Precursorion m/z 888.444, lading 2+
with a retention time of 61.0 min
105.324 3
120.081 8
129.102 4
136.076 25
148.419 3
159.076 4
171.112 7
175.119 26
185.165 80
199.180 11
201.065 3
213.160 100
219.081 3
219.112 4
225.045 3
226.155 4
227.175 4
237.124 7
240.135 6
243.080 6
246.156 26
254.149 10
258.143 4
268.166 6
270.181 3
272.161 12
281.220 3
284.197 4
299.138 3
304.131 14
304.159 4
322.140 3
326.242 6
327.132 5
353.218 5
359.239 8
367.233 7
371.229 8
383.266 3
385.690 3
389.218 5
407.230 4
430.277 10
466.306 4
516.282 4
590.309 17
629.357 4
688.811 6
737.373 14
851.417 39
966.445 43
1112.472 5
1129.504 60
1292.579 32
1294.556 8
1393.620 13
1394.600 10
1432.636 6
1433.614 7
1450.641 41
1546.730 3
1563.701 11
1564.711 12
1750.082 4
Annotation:
y1	175.119
y2	246.156
y3	359.239
y4	430.277
y5	590.309
y6	737.373
y7	851.417
y8	966.445
y9	1129.504
y10	1292.579
y11	1393.620
y12	1450.641
b2	213.160
b3	326.242
b4	383.266
y9-NH3	1112.472
y12-H2O	1432.636
y12-NH3	1433.614
b5-H2O	466.306
b6-H2O	629.357
a2	185.165
internal-GT	159.076
internal-IG	171.112
internal-LI-CO	199.180
internal-LI	227.175
internal-IGT-H2O	254.149
internal-IGT	272.161
internal-LIG	284.197
internal-YY-CO	299.138
internal-GTY-H2O	304.131
internal-GTY	322.140
internal-YY	327.132
imm F	120.081
imm Y	136.076
ID: VLIGTYYDNFC(+57.02)AIAR (99%)
Modifications: carbamidomethylation on C11 | Chemical formula: C81H122N20O23S | Monoisotopic mass: 1774.8712 Da | Bond coverage: 13 of 14 | Protein's organism: Mus musculus | Observed mass: 1774.873 Da

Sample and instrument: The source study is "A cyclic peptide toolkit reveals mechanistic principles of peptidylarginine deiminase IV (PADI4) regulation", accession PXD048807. This one is from Mus musculus. Conditions of this sample: strain: E14 mouse embryonic stem cells; material: cell lysate; genotype: stable expression of human PADI4; extract: cyclic peptide pull-down. Proteins were subjected to digestion with trypsin. The spectra come from Q Exactive, and fragmentation was by HCD.